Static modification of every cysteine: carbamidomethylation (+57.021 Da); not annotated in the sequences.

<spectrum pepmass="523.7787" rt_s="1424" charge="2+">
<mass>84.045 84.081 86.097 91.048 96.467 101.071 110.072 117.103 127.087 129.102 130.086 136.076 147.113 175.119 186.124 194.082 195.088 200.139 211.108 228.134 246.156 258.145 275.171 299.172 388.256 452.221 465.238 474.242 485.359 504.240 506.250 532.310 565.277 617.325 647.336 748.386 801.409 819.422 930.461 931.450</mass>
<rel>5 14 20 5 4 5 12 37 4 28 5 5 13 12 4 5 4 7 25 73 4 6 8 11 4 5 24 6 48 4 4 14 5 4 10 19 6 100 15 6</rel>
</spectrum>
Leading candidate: VQATDGSLQK
Confidence: 99%
Lower-ranked matches: none in contention
Chemical formula: C43H75N13O17
Calculated monoisotopic mass: 1045.5404 Da
Precursor mass error: +2.3 ppm
Bonds covered: 8 of 9
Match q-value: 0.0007
Source protein: Helicase (WBGene00104976, A0A2A6BB78)
Protein positions: 1452-1461
Protein's organism: Pristionchus pacificus
Neutral mass: 1045.543 Da
Peak labels:
| m/z | ion |
|---|---|
| 147.11 | y1 |
| 275.17 | y2 |
| 388.26 | y3 |
| 532.31 | y5 |
| 647.34 | y6 |
| 748.39 | y7 |
| 819.42 | y8 |
| 474.24 | y9(2+) |
| 228.13 | b2 |
| 299.17 | b3 |
| 129.10 | y1-H2O |
| 130.09 | y1-NH3 |
| 258.15 | y2-NH3 |
| 801.41 | y8-H2O |
| 930.46 | y9-NH3 |
| 465.24 | y9-H2O(2+) |
| 211.11 | b2-NH3 |
| 200.14 | a2 |
| 84.05 | Q-NH3 immonium |
| 84.08 | K-NH3 immonium |
| 86.10 | L/I immonium |
| 101.07 | Q immonium |

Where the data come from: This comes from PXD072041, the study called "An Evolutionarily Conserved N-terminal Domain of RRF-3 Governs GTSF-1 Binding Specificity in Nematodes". Organisms in this study: Caenorhabditis briggsae and Pristionchus pacificus. The peptides result from digestion with trypsin. MS instrument: Q Exactive Plus | fragmentation: HCD.